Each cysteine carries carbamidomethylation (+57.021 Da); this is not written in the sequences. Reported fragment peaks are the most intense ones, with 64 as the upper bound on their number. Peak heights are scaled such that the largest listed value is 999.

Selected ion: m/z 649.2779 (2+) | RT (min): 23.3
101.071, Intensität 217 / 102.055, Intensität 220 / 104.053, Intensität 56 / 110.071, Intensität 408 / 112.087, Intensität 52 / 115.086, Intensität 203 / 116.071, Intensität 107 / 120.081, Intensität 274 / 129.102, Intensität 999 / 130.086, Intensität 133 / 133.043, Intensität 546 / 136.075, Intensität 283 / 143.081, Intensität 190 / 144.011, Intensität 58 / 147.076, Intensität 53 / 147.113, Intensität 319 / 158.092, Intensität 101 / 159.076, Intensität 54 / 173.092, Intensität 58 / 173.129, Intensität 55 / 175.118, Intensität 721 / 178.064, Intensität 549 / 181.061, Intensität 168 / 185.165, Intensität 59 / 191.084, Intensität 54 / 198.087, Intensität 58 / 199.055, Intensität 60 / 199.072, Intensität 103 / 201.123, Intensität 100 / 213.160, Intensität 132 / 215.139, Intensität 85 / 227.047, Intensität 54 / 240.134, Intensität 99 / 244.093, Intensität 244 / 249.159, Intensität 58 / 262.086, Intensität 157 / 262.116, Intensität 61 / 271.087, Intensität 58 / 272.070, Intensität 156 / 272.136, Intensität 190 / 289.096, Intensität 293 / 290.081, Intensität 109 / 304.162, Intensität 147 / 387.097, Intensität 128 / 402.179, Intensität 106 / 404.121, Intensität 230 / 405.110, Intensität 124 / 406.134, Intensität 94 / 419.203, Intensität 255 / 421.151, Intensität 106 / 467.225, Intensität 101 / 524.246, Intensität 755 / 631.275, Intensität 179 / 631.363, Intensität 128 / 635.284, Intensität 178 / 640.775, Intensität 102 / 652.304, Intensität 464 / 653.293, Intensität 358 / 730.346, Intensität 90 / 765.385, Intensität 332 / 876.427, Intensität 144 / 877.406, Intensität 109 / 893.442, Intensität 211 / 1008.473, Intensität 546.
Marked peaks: y1 (175.12), y2 (304.16), y3 (467.23), y4 (524.25), y5 (652.30), y6 (765.39), y7 (893.44), y8 (1008.47), b2 (290.08), b3 (405.11), y1-NH3 (158.09), y5-NH3 (635.28), y7-NH3 (876.43), b2-H2O (272.07), b3-H2O (387.10), a1 (133.04), a2 (262.09), int(DQ) (244.09), Q immonium (101.07), E immonium (102.06), R-NH3 immonium (112.09), Y immonium (136.08)
Match: CQ[Deamidated]DQLQGYER
Confidence in the match: 85%
Not ruled out: CQDQLQGYER at M+1, probability 15%
The extra dalton could be deamidation or an isotope peak.
Mods: deamidation on Q2 | Theoretical neutral mass: 1296.5405 Da | Mass error: +0.6 ppm | Bond coverage: 8 of 9 | From protein: Outer dense fiber protein 2 (ODF2, Q5BJF6) | Protein positions: 613-622 | Observed mass: 1296.541 Da

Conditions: organism=Homo sapiens. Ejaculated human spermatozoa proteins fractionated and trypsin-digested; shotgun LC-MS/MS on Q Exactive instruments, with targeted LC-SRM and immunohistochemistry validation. Conditions of this sample: material: ejaculated spermatozoa. The fragmentation method was HCD.